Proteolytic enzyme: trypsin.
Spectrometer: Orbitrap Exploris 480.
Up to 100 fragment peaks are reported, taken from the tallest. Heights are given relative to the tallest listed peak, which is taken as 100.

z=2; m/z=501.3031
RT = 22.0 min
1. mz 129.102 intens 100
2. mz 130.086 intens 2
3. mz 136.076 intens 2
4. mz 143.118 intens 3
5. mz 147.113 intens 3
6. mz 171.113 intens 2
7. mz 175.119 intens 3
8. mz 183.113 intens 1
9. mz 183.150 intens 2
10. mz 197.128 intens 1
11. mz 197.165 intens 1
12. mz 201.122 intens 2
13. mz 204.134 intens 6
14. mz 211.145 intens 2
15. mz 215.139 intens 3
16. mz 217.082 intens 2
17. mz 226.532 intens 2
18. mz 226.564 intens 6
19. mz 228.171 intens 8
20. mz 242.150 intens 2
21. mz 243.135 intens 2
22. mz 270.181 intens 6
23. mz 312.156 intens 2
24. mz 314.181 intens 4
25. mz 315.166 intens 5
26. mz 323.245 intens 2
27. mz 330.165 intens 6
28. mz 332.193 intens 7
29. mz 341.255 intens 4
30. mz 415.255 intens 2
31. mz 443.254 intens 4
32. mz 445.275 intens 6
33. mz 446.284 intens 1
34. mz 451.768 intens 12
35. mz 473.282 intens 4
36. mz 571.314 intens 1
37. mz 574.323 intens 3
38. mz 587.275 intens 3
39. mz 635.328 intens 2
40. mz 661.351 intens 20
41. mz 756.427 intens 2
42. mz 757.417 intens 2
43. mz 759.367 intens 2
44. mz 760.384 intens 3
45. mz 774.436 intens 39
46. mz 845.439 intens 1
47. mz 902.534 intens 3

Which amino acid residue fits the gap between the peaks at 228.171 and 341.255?
For a gap of 113.084, the match is leucine or isoleucine (L/I), with residue mass 113.084.

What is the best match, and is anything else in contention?
VKLSEIQGK (0.99)

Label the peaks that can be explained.
129.102 y_1-18
130.086 y_1-17
147.113 y_1
183.113 int(LS-18)
201.122 int(LS)
204.134 y_2
211.145 b_2-17
215.139 int(EI-28)
217.082 int(SE)
228.171 b_2
242.150 int(IQ)
243.135 int(EI)
312.156 int(LSE-18)
314.181 y_3-18
315.166 y_3-17
323.245 b_3-18
330.165 int(LSE)
332.193 y_3
341.255 b_3
443.254 y_8-17^2
445.275 y_4
451.768 y_8^2
574.323 y_5
661.351 y_6
756.427 y_7-18
757.417 y_7-17
774.436 y_7
902.534 y_8

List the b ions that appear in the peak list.
b2 and b3.